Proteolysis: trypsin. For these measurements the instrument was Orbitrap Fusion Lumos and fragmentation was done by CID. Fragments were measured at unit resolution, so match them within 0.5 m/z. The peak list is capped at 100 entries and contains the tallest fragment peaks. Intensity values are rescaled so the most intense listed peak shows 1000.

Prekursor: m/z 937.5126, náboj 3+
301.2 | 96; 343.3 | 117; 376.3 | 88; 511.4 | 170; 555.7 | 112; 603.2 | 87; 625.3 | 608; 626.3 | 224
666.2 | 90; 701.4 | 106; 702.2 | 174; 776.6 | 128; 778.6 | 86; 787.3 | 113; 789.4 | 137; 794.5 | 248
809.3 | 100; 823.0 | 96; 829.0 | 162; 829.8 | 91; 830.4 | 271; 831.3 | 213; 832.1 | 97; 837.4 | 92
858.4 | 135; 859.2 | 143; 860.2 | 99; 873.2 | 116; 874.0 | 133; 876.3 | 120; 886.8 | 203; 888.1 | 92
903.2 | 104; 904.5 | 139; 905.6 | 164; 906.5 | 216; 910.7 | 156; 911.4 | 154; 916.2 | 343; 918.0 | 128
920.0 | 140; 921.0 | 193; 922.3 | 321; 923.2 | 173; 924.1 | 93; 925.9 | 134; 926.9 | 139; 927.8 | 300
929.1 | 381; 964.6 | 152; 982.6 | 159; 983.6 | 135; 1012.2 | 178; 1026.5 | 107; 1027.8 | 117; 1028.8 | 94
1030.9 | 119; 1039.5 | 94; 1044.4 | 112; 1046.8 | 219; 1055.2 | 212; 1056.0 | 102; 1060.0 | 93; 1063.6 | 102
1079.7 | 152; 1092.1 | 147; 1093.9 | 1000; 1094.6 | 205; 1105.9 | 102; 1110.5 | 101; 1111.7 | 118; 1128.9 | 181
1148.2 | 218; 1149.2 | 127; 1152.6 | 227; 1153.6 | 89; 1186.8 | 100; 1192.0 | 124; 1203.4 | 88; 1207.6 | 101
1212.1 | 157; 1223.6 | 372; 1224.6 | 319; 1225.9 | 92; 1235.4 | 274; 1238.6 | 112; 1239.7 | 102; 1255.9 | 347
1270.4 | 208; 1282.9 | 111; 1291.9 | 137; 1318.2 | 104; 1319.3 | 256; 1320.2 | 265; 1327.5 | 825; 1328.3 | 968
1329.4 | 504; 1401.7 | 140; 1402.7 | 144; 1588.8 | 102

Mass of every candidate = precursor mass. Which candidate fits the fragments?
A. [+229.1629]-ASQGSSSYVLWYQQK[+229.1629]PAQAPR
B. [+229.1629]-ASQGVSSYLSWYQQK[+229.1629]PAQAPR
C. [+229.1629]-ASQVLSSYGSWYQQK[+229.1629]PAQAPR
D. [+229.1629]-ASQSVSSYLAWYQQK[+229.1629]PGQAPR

Choice D, [+229.1629]-ASQSVSSYLAWYQQK[+229.1629]PGQAPR. In terms of matched b and y ions, the counts are 8 for A, 9 for B, 8 for C and 26 for D.

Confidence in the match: confident, 99%
Fragment assignments:
b1 301.2
y3 343.3
b4 603.2
y6 625.3
y6 M+1 626.3
y10^2 701.4
b5 702.2
b6 789.4
y11^2 794.5
b7-18 858.4
y13^2 886.8
y7-18 964.6
y7 982.6
b8 1039.5
y16^2 1055.2
b15^2 1093.9
y8 1110.5
y18^2 1148.2
b9 1152.6
b9 M+1 1153.6
y19^2 1212.1
b10 1223.6
b10 M+1 1224.6
y9 1238.6
y9 M+1 1239.7
y20^2 1255.9
b19^2 1270.4
y10 1401.7
y10 M+1 1402.7